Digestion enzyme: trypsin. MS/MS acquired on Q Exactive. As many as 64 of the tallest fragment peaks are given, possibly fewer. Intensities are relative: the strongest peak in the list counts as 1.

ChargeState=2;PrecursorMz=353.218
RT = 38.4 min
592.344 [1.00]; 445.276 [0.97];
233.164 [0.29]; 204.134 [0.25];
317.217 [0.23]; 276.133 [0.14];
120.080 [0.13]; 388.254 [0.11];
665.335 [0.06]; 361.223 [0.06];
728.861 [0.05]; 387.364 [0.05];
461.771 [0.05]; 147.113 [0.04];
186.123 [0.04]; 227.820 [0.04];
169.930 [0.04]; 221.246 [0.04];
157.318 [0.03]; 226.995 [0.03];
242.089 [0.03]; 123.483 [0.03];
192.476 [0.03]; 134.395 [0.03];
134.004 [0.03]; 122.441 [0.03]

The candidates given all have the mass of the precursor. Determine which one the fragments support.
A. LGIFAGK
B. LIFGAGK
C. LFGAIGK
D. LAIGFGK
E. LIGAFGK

C fits best. Ion types: b and y; matched: 3 for A, 3 for B, 6 for C, 3 for D and 3 for E.

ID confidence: firm
Marked peaks: immonium F = 120.08, y1 = 147.11, y2-H2O = 186.12, y2 = 204.13, a2 = 233.16, internal FGA = 276.13, y3 = 317.22, y4 = 388.25, y5 = 445.28, y6 = 592.34